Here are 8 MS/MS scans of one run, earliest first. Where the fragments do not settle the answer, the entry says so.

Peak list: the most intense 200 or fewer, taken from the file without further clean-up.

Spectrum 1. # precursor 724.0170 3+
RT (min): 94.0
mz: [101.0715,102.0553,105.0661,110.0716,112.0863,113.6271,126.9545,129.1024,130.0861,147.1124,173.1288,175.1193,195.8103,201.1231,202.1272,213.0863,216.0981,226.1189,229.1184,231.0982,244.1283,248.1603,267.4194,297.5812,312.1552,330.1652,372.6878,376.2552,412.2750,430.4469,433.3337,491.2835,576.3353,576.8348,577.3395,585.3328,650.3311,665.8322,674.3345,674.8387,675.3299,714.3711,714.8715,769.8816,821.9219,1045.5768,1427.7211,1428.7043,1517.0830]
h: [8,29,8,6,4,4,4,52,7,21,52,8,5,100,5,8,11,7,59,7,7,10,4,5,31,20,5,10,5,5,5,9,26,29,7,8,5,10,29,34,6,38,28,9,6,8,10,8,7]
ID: VETVSQPSES(ph)PKDTIDKTK via the M+1 peak
Probability: 0.80
Other contenders: VETVSQPS(ph)ESPKDTIDKTK via the M+1 peak - 0.15
Neutral mass: 2169.029 Da (M+1 peak)
Peak annotations, assuming the first: 201.1231 is a2, 229.1184 is b2, 129.1024 is y1-18, 714.3711 is y13-98(2+), 312.1552 is b3-18, 102.0553 is imm E, 714.8715 is y13-98(2+) isotope, 147.1124 is y1, 330.1652 is b3, 216.0981 is int(SQ), 248.1603 is y2, 376.2552 is y3, 491.2835 is y4, 101.0715 is imm Q, 213.0863 is int(ET-18), 1045.5768 is y9, 231.0982 is int(ET), 226.1189 is int(QP), 244.1283 is int(KD), 130.0861 is y1-17, 821.9219 is y15-98(2+), 202.1272 is a2 isotope

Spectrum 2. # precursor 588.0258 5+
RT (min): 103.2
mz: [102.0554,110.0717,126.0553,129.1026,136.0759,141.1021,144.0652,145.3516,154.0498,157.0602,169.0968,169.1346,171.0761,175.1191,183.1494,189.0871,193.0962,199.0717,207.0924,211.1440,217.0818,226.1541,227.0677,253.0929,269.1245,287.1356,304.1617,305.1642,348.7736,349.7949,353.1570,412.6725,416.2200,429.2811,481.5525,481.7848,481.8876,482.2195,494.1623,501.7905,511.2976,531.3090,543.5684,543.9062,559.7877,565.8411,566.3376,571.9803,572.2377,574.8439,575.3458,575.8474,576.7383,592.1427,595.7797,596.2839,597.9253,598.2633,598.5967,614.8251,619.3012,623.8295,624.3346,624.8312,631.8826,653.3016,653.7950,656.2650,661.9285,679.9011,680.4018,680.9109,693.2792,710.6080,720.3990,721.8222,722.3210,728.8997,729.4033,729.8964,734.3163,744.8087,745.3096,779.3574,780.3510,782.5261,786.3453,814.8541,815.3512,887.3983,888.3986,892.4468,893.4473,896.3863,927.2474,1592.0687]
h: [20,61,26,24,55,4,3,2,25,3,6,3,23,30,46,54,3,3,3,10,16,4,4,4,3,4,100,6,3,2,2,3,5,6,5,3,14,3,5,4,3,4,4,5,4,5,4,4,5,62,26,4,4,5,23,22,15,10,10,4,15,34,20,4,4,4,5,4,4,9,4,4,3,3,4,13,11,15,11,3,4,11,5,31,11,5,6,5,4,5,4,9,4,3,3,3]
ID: SEDGY(ph)HSDGDYGEHDYRHDISDER via the M+2 peak
Probability: 0.65
Other contenders: SEDGYHS(ph)DGDYGEHDYRHDISDER via the M+2 peak - 0.20; something unlisted - 0.15
Neutral mass: 2935.093 Da (M+2 peak)
Peak annotations, assuming the first: 304.1617 is y2, 110.0717 is imm H, 136.0759 is imm Y, 189.0871 is a2, 175.1191 is y1, 595.7797 is y9(2+), 596.2839 is y9(2+) isotope, 102.0554 is imm E, 217.0818 is b2, 619.3012 is y5, 597.9253 is y14(3+), 481.8876 is y11(3+) isotope, 721.8222 is y11(2+), 722.3210 is y11(2+) isotope, 598.5967 is y14(3+) 2nd isotope, 598.2633 is y14(3+) isotope, 305.1642 is y2 isotope, 786.3453 is y12(2+), 543.9062 is y13(3+) isotope, 814.8541 is y13(2+), 481.5525 is y11(3+), 253.0929 is int(HD), 653.3016 is y10(2+), 287.1356 is y2-17, 815.3512 is y13(2+) isotope, 543.5684 is y13(3+), 896.3863 is y14(2+), 199.0717 is b2-18, 482.2195 is y11(3+) 2nd isotope

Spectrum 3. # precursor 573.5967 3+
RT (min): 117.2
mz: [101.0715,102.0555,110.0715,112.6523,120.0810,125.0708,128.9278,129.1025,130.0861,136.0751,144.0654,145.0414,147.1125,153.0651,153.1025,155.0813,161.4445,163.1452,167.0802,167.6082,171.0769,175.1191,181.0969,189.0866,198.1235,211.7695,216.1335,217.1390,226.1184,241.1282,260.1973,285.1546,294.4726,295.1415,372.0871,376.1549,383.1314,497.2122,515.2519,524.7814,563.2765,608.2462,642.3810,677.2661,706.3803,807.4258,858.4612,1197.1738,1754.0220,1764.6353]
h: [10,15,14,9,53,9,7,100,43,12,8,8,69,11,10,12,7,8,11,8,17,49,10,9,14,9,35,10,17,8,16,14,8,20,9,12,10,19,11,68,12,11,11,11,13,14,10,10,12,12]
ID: KSS(ph)PQSTDTAM(ox)DLLK via the M+1 peak
Probability: 0.90
Other contenders: none
Chemical formula: C67H117N18O30PS | Neutral mass: 1717.768 Da (M+1 peak)
Peak annotations: 129.1025 is y1-18, 147.1125 is y1, 130.0861 is y1-17, 216.1335 is b2, 260.1973 is y2, 198.1235 is b2-18, 807.4258 is y7, 285.1546 is b3-98, 706.3803 is y6, 376.1549 is int(M(ox)DL), 677.2661 is b6-18, 608.2462 is b5, 642.3810 is y6-64, 217.1390 is b2 isotope, 383.1314 is b3, 101.0715 is imm Q

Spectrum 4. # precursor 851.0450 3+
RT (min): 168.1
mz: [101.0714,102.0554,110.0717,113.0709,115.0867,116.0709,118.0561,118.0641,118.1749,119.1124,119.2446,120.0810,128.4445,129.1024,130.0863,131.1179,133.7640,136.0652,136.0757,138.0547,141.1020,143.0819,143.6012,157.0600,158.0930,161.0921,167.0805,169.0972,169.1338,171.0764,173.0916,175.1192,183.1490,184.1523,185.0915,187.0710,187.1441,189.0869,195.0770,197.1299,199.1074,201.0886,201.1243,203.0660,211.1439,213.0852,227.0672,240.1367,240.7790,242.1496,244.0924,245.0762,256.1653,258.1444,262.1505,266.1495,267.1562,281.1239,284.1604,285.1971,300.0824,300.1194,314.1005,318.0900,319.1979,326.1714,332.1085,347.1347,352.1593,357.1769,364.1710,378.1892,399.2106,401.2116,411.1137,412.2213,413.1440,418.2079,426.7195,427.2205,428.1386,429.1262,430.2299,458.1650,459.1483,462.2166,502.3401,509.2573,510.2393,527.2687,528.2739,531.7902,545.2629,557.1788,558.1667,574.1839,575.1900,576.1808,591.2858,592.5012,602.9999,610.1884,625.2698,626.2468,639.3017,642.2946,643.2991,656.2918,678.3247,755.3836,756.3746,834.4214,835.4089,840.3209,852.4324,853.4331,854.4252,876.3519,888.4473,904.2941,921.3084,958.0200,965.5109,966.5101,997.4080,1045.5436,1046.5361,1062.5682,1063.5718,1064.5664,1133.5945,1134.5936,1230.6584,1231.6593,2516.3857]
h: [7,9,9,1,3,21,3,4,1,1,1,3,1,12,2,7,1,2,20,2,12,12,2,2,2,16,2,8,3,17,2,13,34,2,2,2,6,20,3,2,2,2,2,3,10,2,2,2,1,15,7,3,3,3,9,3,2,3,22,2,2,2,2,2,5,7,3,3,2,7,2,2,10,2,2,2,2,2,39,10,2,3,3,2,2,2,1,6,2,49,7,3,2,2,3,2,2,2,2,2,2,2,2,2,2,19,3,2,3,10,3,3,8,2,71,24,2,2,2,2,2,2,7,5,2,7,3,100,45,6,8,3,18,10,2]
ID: STLQDSDEYS(ph)NPAPLPLDQHSR via the M+1 peak
Probability: 0.70
Other contenders: STLQDSDEY(ph)SNPAPLPLDQHSR via the M+1 peak - 0.20; STLQDS(ph)DEYSNPAPLPLDQHSR via the M+1 peak - 0.10
Neutral mass: 2550.113 Da (M+1 peak)
Peak annotations, assuming the first: 1062.5682 is y9, 527.2687 is y4, 1063.5718 is y9 isotope, 426.7195 is y7(2+), 183.1490 is int(PL-28), 284.1604 is b3-18, 136.0757 is imm Y, 189.0869 is b2, 642.2946 is y5, 1230.6584 is y11, 171.0764 is b2-18, 161.0921 is a2, 242.1496 is int(LQ), 175.1192 is y1, 141.1020 is int(PA-28), 1231.6593 is y11 isotope, 755.3836 is y6, 399.2106 is y3, 211.1439 is int(PL), 427.2205 is y7(2+) isotope, 262.1505 is y2, 110.0717 is imm H, 102.0554 is imm E, 1133.5945 is y10, 169.0972 is int(PA), 835.4089 is y7-17, 326.1714 is int(PLD), 244.0924 is int(QD), 965.5109 is y8, 1045.5436 is y9-17, 357.1769 is int(LQD), 528.2739 is y4 isotope, 101.0714 is imm Q, 509.2573 is y4-18, 1064.5664 is y9 2nd isotope, 966.5101 is y8 isotope, 643.2991 is y5 isotope, 203.0660 is int(DS), 266.1495 is int(PAP), 332.1085 is int(SDE), 1134.5936 is y10 isotope, 678.3247 is int(PLDQHS), 430.2299 is b4, 834.4214 is y7-18, 531.7902 is y9(2+), 245.0762 is int(DE), 876.3519 is b8, 591.2858 is int(PLDQH), 418.2079 is y7-17(2+), 545.2629 is b5, 158.0930 is y1-17, 412.2213 is b4-18, 510.2393 is y4-17, 314.1005 is int(SDE-18), 378.1892 is y6(2+), 227.0672 is int(DE-18), 184.1523 is int(PL-28) isotope, 625.2698 is y5-17

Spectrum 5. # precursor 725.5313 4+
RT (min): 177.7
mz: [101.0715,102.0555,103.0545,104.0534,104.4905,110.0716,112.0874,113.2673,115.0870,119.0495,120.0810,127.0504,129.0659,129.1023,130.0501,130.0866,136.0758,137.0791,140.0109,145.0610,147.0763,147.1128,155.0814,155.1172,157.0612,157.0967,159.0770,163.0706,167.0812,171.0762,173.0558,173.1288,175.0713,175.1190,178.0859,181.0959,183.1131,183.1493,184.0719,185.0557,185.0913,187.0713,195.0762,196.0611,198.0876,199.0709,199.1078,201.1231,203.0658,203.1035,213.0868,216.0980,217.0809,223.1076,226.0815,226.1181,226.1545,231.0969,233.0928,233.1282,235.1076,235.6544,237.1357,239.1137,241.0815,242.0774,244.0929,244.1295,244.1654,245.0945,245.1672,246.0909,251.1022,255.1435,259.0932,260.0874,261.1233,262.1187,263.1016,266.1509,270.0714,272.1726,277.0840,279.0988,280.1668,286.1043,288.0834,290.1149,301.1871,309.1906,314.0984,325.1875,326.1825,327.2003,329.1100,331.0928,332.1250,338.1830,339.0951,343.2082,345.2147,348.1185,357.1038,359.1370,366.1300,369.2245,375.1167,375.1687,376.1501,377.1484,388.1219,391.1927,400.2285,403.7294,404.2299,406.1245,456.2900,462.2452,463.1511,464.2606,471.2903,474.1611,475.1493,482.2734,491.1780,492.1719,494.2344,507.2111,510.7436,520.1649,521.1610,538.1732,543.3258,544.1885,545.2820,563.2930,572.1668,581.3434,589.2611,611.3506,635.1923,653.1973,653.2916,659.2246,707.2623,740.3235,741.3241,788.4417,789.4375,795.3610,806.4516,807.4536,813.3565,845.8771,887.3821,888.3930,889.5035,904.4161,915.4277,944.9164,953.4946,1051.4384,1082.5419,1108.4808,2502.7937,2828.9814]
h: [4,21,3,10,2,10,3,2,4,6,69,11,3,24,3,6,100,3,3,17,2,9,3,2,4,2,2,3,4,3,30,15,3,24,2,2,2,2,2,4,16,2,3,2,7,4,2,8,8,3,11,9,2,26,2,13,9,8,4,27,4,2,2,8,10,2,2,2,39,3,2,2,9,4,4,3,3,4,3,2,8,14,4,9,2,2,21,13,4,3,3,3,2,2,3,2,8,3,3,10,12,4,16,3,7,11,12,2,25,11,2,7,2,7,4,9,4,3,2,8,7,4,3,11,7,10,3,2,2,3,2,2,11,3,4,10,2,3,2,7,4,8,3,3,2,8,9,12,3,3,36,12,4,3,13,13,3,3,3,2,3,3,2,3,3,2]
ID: DGDSYDPYDFS(ph)DTEEEM(ox)PQVHTPK via the M+1 peak
Probability: 0.60
Other contenders: DGDSYDPYDFSDT(ph)EEEM(ox)PQVHTPK via the M+1 peak - 0.25; something unlisted - 0.15
Neutral mass: 2898.096 Da (M+1 peak)
Peak annotations, assuming the first: 136.0758 is imm Y, 120.0810 is imm F, 244.1654 is y2, 806.4516 is y7, 173.0558 is b2, 233.1282 is y4-17(2+), 223.1076 is int(SY-28), 376.1501 is int(YDP), 129.1023 is y1-18, 102.0555 is imm E, 288.0834 is b3, 145.0610 is a2, 185.0913 is int(DP-28), 357.1038 is b4-18, 226.1181 is int(PQ), 788.4417 is y7-18, 375.1167 is b4, 345.2147 is y3, 807.4536 is y7 isotope, 213.0868 is int(DP), 482.2734 is y4, 110.0716 is imm H, 563.2930 is int(PQVHT), 241.0815 is int(EE-18), 104.0534 is imm M, 147.1128 is y1, 251.1022 is int(SY), 279.0988 is int(YD), 226.1545 is y2-18, 203.0658 is int(DS), 239.1137 is int(HT), 231.0969 is int(TE), 270.0714 is b3-18, 464.2606 is y4-18, 403.7294 is y7(2+), 491.1780 is int(DPYD), 366.1300 is int(DSY), 130.0866 is y1-17, 233.0928 is int(SY-18), 259.0932 is int(EE), 404.2299 is y7(2+) isotope, 101.0715 is imm Q, 277.0840 is int(EM(ox)), 813.3565 is y14-98(2+), 235.1076 is int(DF-28), 348.1185 is int(DSY-18), 185.0557 is int(DS-18), 635.1923 is b6-18, 199.0709 is int(DT-18), 581.3434 is y5, 325.1875 is int(PQV), 263.1016 is int(DF), 137.0791 is imm Y isotope, 462.2452 is int(PQVH), 175.0713 is int(DS-28), 203.1035 is int(TE-28), 520.1649 is b5-18, 261.1233 is int(PY), 260.0874 is a3, 953.4946 is y8, 338.1830 is int(VHT), 245.0945 is int(M(ox)P), 1082.5419 is y9, 199.1078 is int(TP), 538.1732 is b5, 327.2003 is y3-18, 245.1672 is y2 isotope, 217.0809 is int(DT), 237.1357 is y6(3+), 181.0959 is int(TP-18)

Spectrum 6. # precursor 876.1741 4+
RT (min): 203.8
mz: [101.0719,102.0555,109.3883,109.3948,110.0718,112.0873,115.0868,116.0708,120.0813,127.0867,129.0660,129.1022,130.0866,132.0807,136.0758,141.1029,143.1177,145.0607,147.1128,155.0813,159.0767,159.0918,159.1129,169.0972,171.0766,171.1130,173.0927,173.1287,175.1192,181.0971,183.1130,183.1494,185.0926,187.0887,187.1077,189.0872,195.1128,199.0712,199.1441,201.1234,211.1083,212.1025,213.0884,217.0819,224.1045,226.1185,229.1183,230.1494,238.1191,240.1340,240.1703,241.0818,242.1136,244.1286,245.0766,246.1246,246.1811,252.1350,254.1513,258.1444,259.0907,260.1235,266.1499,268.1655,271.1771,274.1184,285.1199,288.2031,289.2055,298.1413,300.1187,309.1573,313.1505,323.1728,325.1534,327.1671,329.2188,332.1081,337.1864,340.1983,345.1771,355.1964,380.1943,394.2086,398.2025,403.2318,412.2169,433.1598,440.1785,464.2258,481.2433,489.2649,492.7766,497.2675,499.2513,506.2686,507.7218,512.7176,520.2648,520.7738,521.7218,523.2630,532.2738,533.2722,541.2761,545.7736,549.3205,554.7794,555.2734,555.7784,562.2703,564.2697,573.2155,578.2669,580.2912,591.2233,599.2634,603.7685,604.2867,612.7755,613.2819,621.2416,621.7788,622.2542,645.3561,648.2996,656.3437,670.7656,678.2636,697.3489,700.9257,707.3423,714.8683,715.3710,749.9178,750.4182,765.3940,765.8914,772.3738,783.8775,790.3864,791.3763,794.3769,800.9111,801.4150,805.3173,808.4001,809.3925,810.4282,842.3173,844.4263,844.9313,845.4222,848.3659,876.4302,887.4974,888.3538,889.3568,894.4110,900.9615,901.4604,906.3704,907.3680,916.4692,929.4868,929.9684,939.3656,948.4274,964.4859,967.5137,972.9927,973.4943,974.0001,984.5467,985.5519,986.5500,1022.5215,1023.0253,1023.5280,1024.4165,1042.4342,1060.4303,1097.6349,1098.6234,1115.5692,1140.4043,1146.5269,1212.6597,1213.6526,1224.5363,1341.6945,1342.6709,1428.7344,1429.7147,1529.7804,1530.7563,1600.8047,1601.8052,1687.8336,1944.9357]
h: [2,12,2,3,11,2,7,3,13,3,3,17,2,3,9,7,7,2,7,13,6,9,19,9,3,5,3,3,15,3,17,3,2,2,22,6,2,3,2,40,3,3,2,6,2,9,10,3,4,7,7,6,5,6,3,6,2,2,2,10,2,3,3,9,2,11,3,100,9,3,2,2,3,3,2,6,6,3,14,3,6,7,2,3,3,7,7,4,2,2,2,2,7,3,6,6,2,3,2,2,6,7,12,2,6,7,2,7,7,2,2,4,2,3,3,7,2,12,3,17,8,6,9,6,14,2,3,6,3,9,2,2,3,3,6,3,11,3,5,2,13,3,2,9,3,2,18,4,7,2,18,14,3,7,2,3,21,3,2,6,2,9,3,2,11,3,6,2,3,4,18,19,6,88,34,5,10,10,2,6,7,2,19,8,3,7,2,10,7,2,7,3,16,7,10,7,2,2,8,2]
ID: EVS(ph)SRPST(ph)PGLSVVSGISATSEDIPNKIEDLR via the M+1 peak
Probability: 0.30
Other contenders: EVSS(ph)RPST(ph)PGLSVVSGISATSEDIPNKIEDLR via the M+1 peak - 0.20; EVS(ph)SRPS(ph)TPGLSVVSGISATSEDIPNKIEDLR via the M+1 peak - 0.10; EVSSRPS(ph)T(ph)PGLSVVSGISATSEDIPNKIEDLR via the M+1 peak - 0.10; something unlisted - 0.30
Neutral mass: 3500.667 Da (M+1 peak)
Peak annotations, assuming the first: 288.2031 is y2, 984.5467 is y8, 201.1234 is a2, 985.5519 is y8 isotope, 187.1077 is int(SV), 159.1129 is int(SV-28), 1097.6349 is y9, 973.4943 is y18(2+) isotope, 972.9927 is y18(2+), 844.4263 is y15(2+), 1428.7344 is y12, 175.1192 is y1, 645.3561 is y5, 844.9313 is y15(2+) isotope, 155.0813 is int(PG), 532.2738 is y4, 102.0555 is a1, 929.4868 is y17(2+), 765.3940 is y13(2+), 258.1444 is int(GLS), 1529.7804 is y13, 1212.6597 is y10, 229.1183 is b2, 1022.5215 is y19(2+), 1023.0253 is y19(2+) isotope, 268.1655 is int(PGL), 906.3704 is b8-98, 697.3489 is int(PNKIED), 226.1185 is int(VSG-18), 289.2055 is y2 isotope, 800.9111 is y14(2+), 169.0972 is int(SV-18), 1687.8336 is y15, 403.2318 is y3, 240.1340 is int(GLS-18), 1140.4043 is b10-18, 492.7766 is y8(2+), 1341.6945 is y11, 1213.6526 is y10 isotope, 143.1177 is int(GL-28), 355.1964 is int(PGLS), 670.7656 is b12-18(2+), 159.0767 is int(SA), 621.2416 is b5-18, 900.9615 is y16(2+), 244.1286 is int(VSG), 974.0001 is y18(2+) 2nd isotope, 345.1771 is int(SGIS), 217.0819 is int(SE), 541.2761 is b5-98, 189.0872 is int(TS), 171.1130 is int(GL), 986.5500 is y8 2nd isotope, 242.1136 is int(SAT-18), 433.1598 is int(TSED), 967.5137 is y8-17, 298.1413 is b3-98, 714.8683 is y12(2+), 765.8914 is y13(2+) isotope, 211.1083 is b2-18, 332.1081 is int(SED), 340.1983 is int(PNK), 212.1025 is int(PN), 260.1235 is int(SAT), 173.0927 is int(AT), 801.4150 is y14(2+) isotope, 964.4859 is y18-17(2+), 887.4974 is y7, 171.0766 is int(TS-18), 907.3680 is b8-98 isotope, 199.0712 is int(SE-18), 127.0867 is int(PG-28), 245.0766 is int(ED), 715.3710 is y12(2+) isotope, 1115.5692 is y21(2+), 1601.8052 is y14 isotope, 549.3205 is y9(2+), 1023.5280 is y19(2+) 2nd isotope, 533.2722 is y4 isotope, 1600.8047 is y14, 199.1441 is int(VV), 271.1771 is y2-17, 805.3173 is b7-18, 901.4604 is y16(2+) isotope, 112.0873 is imm R-17, 145.0607 is int(SG), 185.0926 is int(PS)

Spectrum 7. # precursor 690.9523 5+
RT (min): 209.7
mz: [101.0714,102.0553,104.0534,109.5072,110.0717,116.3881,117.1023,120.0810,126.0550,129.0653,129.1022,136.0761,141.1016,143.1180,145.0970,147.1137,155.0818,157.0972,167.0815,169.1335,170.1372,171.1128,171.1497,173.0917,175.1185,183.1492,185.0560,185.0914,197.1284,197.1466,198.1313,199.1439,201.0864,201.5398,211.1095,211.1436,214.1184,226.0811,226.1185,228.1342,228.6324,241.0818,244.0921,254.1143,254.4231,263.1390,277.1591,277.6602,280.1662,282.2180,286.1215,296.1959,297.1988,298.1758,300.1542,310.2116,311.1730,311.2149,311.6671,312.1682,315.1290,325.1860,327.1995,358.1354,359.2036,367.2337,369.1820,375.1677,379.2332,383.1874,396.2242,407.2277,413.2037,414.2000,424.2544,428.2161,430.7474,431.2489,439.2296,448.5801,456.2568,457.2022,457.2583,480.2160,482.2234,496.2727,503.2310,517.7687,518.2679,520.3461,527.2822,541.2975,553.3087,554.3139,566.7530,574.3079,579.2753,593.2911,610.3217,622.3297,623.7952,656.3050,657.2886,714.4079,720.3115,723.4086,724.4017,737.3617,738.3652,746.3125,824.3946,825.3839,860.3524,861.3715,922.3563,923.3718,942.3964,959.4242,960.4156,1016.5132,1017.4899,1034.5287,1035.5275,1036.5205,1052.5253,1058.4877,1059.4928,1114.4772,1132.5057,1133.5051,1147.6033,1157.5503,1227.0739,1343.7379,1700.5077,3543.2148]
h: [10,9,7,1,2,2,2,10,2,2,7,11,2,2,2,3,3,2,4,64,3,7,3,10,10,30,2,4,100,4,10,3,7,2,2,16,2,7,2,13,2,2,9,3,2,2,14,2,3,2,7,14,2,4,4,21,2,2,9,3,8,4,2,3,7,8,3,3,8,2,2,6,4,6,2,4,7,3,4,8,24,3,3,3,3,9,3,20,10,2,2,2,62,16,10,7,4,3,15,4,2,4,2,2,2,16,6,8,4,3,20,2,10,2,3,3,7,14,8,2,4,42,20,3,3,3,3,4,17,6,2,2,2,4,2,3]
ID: ATMAQNENVVVQPVVAENIPVIPLSDS(ph)PPPSR via the M+2 peak
Probability: 0.98
Other contenders: none
Chemical formula: C147H243N40O51PS | Neutral mass: 3449.725 Da (M+2 peak)
Peak annotations: 553.3087 is y5, 1034.5287 is y10-98, 456.2568 is y4, 310.2116 is int(IPV), 1035.5275 is y10-98 isotope, 517.7687 is y10-98(2+), 824.3946 is y8-98, 1132.5057 is y10, 554.3139 is y5 isotope, 610.3217 is int(PVVAEN), 959.4242 is b9, 277.1591 is y5(2+), 296.1959 is int(PVV), 566.7530 is y10(2+), 101.0714 is imm Q, 173.0917 is b2, 518.2679 is y10-98(2+) isotope, 860.3524 is b8, 175.1185 is y1, 496.2727 is int(PVVAE), 311.6671 is y6-98(2+), 102.0553 is imm E, 315.1290 is int(AEN), 737.3617 is y7-98, 367.2337 is int(PVVA), 359.2036 is y3, 942.3964 is b9-17, 104.0534 is imm M, 574.3079 is y11-98(2+), 286.1215 is b3-18, 1133.5051 is y10 isotope, 414.2000 is int(VAEN), 428.2161 is int(AENI), 622.3297 is y6-98, 325.1860 is int(VQP), 298.1758 is int(PLS), 439.2296 is y4-17, 413.2037 is int(PLSD), 300.1542 is int(VAE), 738.3652 is y7-98 isotope, 1114.4772 is y10-18, 1343.7379 is y13-98, 358.1354 is int(NEN), 375.1677 is b4, 1058.4877 is b10, 922.3563 is y8, 746.3125 is b7, 155.0818 is b2-18, 503.2310 is b5, 369.1820 is y7-98(2+), 312.1682 is y6-98(2+) isotope, 457.2022 is int(NENV), 457.2583 is y4 isotope, 280.1662 is int(PLS-18), 1059.4928 is b10 isotope, 228.6324 is y4(2+), 145.0970 is a2, 1147.6033 is y11-98, 1157.5503 is b11, 720.3115 is y6, 520.3461 is int(PVIPL), 277.6602 is y5(2+) isotope, 297.1988 is int(PVV) isotope, 311.2149 is int(IPV) isotope, 424.2544 is int(VVQP), 327.1995 is int(VVQ)

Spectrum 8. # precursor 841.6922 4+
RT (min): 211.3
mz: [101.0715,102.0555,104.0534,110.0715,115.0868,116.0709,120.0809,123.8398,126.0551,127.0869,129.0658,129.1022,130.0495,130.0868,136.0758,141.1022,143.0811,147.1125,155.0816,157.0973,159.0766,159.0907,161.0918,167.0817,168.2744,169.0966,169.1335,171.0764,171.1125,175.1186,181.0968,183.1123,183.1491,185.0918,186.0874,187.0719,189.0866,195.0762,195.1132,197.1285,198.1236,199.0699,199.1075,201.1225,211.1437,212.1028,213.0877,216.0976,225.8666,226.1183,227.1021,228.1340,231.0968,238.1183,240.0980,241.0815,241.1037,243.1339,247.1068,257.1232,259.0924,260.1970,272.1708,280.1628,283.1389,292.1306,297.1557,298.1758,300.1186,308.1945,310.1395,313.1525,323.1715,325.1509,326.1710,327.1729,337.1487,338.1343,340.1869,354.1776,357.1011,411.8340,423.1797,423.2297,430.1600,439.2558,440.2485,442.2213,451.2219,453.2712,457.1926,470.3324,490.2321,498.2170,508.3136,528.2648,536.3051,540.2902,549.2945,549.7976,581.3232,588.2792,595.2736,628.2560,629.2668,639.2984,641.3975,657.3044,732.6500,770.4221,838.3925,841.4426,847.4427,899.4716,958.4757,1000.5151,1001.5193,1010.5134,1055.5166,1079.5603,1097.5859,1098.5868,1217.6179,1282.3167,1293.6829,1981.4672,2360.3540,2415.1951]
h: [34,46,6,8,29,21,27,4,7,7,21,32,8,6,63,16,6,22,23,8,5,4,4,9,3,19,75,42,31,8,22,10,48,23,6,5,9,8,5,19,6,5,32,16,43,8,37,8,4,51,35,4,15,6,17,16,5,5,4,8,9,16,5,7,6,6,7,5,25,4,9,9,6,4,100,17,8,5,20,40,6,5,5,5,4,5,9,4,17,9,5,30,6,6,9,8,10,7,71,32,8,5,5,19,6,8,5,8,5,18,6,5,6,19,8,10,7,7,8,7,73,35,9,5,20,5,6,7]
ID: STEPELIQVKS(ph)ELPLDPLPVPTEEGNPLLK via the M+1 peak
Probability: 0.80
Other contenders: something unlisted - 0.20
Neutral mass: 3362.740 Da (M+1 peak)
Peak annotations: 326.1710 is int(PLD), 1097.5859 is y10, 549.2945 is y10(2+), 102.0555 is imm E, 171.0764 is b2-18, 1098.5868 is y10 isotope, 101.0715 is imm Q, 129.1022 is y1-18, 549.7976 is y10(2+) isotope, 470.3324 is y4, 300.1186 is b3-18, 147.1125 is y1, 1293.6829 is y12, 340.1869 is int(PEL), 628.2560 is int(PTEEGN), 899.4716 is y8, 327.1729 is int(PLD) isotope, 260.1970 is y2, 1000.5151 is y9, 536.3051 is int(PLDPL), 453.2712 is int(PELI), 189.0866 is b2, 639.2984 is b6-18, 657.3044 is b6, 1079.5603 is y10-18, 280.1628 is int(VPT-18), 1001.5193 is y9 isotope, 540.2902 is y10-18(2+), 130.0868 is y1-17, 298.1758 is int(VPT), 841.4426 is p(4+), 457.1926 is int(TEPE), 439.2558 is int(LPLD), 641.3975 is y6, 308.1945 is int(PLP), 161.0918 is a2

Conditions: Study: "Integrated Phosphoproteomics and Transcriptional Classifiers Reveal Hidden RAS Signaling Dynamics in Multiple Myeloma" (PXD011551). This one is from Homo sapiens. Sample details: health: multiple myeloma; strain: MM.1S; extract: phosphopeptide enrichment (Fe3+-IMAC). Digestion: trypsin. Precursors were fragmented using HCD; instrument: Q Exactive Plus.